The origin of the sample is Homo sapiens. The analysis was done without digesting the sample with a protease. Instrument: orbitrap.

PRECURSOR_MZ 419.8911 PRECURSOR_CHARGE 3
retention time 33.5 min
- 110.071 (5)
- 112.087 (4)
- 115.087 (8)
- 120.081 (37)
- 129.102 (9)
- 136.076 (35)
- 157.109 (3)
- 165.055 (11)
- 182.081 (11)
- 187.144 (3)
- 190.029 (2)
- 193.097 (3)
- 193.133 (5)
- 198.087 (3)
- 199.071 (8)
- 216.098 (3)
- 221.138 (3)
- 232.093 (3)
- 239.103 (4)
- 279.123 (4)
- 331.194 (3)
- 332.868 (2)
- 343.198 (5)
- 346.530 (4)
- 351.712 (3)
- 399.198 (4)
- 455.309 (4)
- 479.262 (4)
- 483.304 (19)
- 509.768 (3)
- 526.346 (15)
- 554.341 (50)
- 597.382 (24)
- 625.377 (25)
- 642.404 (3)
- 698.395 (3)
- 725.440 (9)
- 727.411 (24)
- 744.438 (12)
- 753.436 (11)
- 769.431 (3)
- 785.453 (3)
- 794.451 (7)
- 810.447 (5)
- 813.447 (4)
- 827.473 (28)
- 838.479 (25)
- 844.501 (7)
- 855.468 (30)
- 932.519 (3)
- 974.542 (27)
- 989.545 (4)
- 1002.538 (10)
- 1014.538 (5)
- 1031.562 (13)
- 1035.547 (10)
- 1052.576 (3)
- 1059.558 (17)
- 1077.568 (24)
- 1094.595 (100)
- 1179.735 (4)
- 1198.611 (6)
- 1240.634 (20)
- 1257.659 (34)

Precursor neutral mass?
In daltons, 1256.651, from (m/z − 1.00728) × 3.

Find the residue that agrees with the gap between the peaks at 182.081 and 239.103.
The distance between the peaks is 57.022, which fits the residue mass of glycine (G), 57.021.

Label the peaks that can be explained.
182.081 y1 +Y, 239.103 y2 +G, 221.138 b3²⁺ +RQR, 744.438 b5 +FR, 727.411 b5-NH3, 855.468 b6-NH3, 1002.538 b7-NH3, 1059.558 b8-NH3, 1257.659 precursor, 112.087 immonium R-NH3, 120.081 immonium F, 136.076 immonium Y

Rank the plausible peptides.
* RQRFRQFGY - confident

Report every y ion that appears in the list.
y1 and y2.